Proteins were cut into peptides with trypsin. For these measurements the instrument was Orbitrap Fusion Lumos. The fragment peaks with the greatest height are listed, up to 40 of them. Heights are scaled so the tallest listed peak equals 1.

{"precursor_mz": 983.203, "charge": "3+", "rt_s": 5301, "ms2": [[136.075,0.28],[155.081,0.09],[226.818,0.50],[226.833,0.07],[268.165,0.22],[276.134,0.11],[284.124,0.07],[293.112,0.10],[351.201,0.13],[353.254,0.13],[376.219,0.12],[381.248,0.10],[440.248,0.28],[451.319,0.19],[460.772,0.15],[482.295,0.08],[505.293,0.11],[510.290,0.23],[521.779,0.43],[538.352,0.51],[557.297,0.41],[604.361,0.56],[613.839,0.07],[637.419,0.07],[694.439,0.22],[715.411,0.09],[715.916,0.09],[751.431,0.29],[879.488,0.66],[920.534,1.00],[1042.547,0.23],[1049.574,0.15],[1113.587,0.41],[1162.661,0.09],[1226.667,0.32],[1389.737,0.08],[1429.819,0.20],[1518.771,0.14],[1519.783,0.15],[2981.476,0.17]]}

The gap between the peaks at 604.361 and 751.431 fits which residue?
The peaks are 147.070 apart, matching phenylalanine (F) with residue mass 147.068.

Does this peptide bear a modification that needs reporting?
Yes, the following: a TMTpro tag on the N-terminus and a TMTpro tag on K21.

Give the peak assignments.
ion	m/z
imm(Y)	136.08
int PG	155.08
int PGL	268.17
int FQ	276.13
int EPG	284.12
int YE	293.11
int PGLL	381.25
y1	451.32
y6^2+	460.77
b2	505.29
int PGLLE	510.29
y2	538.35
b3	604.36
y3	637.42
y4	694.44
y11^2+	715.41
y11^2+ iso1	715.92
b4	751.43
b5	879.49
y6	920.53
b6	1042.55
y7	1049.57
b7	1113.59
y8	1162.66
b8	1226.67
b9	1389.74
y11	1429.82
b10	1518.77
b10 iso1	1519.78

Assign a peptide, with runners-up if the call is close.
- (+304.21)-EAVFQYALYEPGLLEPEGVSK(+304.21), high, 99%

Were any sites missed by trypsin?
The peptide contains none.